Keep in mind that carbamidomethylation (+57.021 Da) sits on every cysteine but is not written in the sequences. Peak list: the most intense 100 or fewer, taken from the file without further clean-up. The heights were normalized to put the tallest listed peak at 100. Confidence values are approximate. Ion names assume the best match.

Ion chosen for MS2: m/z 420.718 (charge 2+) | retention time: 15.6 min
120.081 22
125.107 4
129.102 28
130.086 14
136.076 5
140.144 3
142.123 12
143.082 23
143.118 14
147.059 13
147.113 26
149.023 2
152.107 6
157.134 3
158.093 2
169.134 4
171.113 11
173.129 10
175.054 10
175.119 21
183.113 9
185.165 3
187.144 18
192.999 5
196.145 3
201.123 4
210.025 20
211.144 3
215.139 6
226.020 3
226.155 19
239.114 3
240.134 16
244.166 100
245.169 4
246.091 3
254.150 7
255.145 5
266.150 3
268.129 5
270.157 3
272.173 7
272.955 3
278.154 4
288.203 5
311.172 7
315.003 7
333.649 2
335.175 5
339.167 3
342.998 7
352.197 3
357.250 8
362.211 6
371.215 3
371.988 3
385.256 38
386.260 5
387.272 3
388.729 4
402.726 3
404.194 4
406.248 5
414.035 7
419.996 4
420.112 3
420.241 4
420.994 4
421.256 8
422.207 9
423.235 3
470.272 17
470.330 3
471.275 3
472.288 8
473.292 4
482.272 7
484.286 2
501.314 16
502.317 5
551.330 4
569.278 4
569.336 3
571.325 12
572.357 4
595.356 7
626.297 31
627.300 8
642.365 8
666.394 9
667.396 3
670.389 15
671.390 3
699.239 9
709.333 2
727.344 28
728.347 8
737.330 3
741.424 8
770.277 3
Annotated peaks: 120.081 is imm(F) | 129.102 is y1-H2O | 130.086 is y1-NH3 | 147.113 is y1 | 187.144 is a2 | 215.139 is b2 | 244.166 is a3 | 245.169 is a3 isotope | 254.150 is b3-H2O | 278.154 is y2 | 335.175 is y3 | 404.194 is y4-H2O | 569.278 is y5 | 626.297 is y6 | 627.300 is y6 isotope | 709.333 is y7-H2O | 727.344 is y7 | 728.347 is y7 isotope
Proposed peptide: LTGFSGMK
Match confidence: 99%
Runners-up: none
Modifications: none | Calculated monoisotopic mass: 839.4211 Da | Matched intensity: 36% | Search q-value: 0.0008 | Residues the ladder does not order: F4-S5

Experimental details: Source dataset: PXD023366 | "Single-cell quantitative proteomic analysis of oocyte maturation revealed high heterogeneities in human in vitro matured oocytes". The biological material was derived from Homo sapiens. Recorded for this sample: material: oocyte (single cell); time: germinal vesicle stage; treatment: none (immature). Digestion: trypsin. Acquired on Q Exactive HF with HCD.